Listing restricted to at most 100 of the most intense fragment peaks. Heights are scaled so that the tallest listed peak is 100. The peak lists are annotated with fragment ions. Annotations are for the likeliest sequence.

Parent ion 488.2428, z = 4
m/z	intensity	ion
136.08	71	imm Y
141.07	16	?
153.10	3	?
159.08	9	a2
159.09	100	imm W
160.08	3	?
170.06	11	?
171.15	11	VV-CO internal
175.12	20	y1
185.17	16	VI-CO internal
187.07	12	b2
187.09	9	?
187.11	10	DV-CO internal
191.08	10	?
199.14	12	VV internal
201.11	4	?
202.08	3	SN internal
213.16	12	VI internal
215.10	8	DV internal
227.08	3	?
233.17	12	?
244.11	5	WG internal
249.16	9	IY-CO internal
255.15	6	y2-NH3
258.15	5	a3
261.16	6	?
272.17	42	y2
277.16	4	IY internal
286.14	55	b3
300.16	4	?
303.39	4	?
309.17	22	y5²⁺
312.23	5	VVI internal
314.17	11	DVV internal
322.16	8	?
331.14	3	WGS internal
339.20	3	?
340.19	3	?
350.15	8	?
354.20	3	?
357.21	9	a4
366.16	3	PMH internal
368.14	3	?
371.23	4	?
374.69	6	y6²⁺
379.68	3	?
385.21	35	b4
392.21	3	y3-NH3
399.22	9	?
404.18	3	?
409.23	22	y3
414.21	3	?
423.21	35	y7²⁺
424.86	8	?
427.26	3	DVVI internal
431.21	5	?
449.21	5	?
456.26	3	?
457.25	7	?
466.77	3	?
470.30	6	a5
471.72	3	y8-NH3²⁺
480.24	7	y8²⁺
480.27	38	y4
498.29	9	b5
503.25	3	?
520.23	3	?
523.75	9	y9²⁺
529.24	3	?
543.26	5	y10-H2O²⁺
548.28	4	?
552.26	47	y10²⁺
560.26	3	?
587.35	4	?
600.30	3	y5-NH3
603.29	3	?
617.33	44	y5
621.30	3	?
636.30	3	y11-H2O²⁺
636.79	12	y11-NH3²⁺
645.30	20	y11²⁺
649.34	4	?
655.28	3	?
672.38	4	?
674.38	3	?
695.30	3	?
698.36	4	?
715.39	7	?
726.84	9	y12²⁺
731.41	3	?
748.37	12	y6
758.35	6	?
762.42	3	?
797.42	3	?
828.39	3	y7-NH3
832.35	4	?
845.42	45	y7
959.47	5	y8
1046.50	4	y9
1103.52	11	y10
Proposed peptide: ADVVIYWGSNPMHAHPR
Est. probability: 0.99
Bond coverage: 15 of 16
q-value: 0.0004
Observed mass: 1948.942 Da

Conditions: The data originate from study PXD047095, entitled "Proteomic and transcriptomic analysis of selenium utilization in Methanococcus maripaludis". The material is from Methanococcus maripaludis. Cell pellets lysed in urea/thiourea, reduced with DTT, alkylated with iodoacetamide, trypsin digested, ZipTip C18 desalted; nanoLC on Acclaim PepMap C18 with label-free DDA on a Q Exactive HF via NanoMate. Experimental condition: strain: JJ (DSM 2067); genome: CP026606; material: cells; medium: McSe medium. Protein digestion was performed with trypsin. Frag. method: HCD.